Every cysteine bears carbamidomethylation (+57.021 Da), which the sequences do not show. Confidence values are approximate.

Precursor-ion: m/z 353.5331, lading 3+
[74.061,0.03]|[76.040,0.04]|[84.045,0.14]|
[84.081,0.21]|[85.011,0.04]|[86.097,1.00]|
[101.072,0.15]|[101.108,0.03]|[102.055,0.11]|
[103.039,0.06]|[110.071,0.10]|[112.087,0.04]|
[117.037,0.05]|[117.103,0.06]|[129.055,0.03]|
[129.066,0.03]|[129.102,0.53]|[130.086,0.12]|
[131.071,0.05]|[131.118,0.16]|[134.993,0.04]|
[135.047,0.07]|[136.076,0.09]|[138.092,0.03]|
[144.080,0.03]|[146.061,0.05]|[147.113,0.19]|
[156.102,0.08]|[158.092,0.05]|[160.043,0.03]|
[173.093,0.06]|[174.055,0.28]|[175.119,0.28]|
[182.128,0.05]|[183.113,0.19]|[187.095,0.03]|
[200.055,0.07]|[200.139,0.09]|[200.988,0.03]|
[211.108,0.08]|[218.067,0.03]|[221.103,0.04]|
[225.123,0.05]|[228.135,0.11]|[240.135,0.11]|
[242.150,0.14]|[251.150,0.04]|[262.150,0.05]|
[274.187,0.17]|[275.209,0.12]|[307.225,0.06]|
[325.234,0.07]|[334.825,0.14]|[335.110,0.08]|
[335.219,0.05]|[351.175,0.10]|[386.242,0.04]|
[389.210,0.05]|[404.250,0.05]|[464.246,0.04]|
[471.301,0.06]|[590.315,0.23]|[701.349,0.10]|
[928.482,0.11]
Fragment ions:
mz,ion
147.113,y1
74.061,y1^2+
275.209,y2
404.250,y3
590.315,y5
242.150,b2
129.102,y1-18
130.086,y1-17
386.242,y3-18
701.349,y6-17
351.175,y6-17^2+
928.482,y8-17
464.246,y8-18^2+
225.123,b2-17
84.045,immonium E-18
84.081,immonium K-17
86.097,immonium L/I
101.072,immonium Q
101.108,immonium K
102.055,immonium E
Leading candidate: LQVQGEEKK
How sure: 0.99
PTMs: none
Chemical formula: C45H79N13O16
Calculated monoisotopic mass: 1057.5768 Da
Explained intensity: 51%
Bond coverage: 5 of 8
Organism: Saccharomyces cerevisiae
Stretches of unproven order: L1-Q2, V3-Q4, G5-E6

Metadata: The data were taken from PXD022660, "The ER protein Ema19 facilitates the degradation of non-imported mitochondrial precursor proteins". Organisms in this study: Chlamydomonas reinhardtii and Saccharomyces cerevisiae. The sample: material: cell lysate; medium: full medium with 2% glucose; extract: GFP-Trap co-immunoprecipitation, on-bead tryptic digest. Enzymatic digestion was performed using trypsin. Note that the instrument was Q Exactive HF. Fragment peaks have been charge-reduced to 1+ wherever their charge could be determined.